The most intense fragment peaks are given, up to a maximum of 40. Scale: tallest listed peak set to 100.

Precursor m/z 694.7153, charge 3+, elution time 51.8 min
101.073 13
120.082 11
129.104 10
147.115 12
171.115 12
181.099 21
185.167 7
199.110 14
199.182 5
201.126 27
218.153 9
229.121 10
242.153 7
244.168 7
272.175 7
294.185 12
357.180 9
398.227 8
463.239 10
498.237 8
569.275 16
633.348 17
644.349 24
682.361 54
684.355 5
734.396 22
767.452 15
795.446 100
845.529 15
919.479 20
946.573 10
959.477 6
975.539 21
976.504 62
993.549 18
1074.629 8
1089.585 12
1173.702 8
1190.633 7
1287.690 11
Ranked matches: {"ERPDAILPTLGGQTGLNMAK": 0.99}
Modified residues: none
Calculated mass: 2081.0939 Da
Error: +14.5 ppm
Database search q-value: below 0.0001
Residues whose order the peaks leave open: E1-D4, G12-Q13, G15-L16, N17-M18
Annotation: 101.073 -> imm Q, 129.104 -> y1-H2O, 147.115 -> y1, 171.115 -> internal LG, 181.099 -> internal PT-H2O, 199.110 -> internal PT, 201.126 -> y2-NH3, 218.153 -> y2, 398.227 -> b7++, 463.239 -> y4, 498.237 -> b4, 569.275 -> b5, 633.348 -> y6, 644.349 -> y13++, 682.361 -> b6, 734.396 -> y7, 767.452 -> a7, 795.446 -> b7, 919.479 -> y9, 959.477 -> y10-NH3, 975.539 -> b9-H2O, 976.504 -> y10, 993.549 -> b9, 1089.585 -> y11, 1190.633 -> y12, 1287.690 -> y13

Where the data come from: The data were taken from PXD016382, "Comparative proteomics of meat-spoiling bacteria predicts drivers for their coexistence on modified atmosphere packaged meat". Sample conditions: material: bacterial cells; medium: meat simulation medium; time: exponential growth phase. Enzyme: trypsin. Instrument: Q Exactive HF-X (fragmentation by HCD).